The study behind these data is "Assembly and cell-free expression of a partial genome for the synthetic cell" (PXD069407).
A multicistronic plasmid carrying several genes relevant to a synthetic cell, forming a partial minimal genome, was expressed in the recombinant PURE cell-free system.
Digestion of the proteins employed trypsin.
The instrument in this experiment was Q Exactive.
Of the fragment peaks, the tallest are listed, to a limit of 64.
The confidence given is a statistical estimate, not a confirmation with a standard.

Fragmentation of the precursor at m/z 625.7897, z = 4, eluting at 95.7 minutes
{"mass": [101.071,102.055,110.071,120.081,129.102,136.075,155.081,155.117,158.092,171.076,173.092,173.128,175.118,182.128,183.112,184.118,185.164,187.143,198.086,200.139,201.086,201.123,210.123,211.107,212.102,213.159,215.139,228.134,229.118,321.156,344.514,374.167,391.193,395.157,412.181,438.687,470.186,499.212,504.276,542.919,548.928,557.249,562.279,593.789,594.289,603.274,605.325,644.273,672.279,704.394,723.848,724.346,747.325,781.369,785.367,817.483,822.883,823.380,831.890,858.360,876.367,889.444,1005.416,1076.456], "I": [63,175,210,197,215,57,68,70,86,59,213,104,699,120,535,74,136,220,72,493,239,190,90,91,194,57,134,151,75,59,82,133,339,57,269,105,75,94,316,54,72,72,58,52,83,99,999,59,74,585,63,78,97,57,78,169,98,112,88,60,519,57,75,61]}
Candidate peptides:
1) AEEAGVDLVEISPNAEPPVC[Glutathione]R (prob. 0.35)
Neutral mass: 2499.130 Da
Assigned peaks:
175.118  y1+
876.367  y5+
412.181  internal PNAE
201.086  b2+
173.092  a2+
102.055  immonium E
228.134  internal AGV
438.687  y5++
158.092  y1-NH3+
785.367  b8+
1005.416  y6+
672.279  b7+
557.249  b6+
1076.456  y7+
644.273  y9++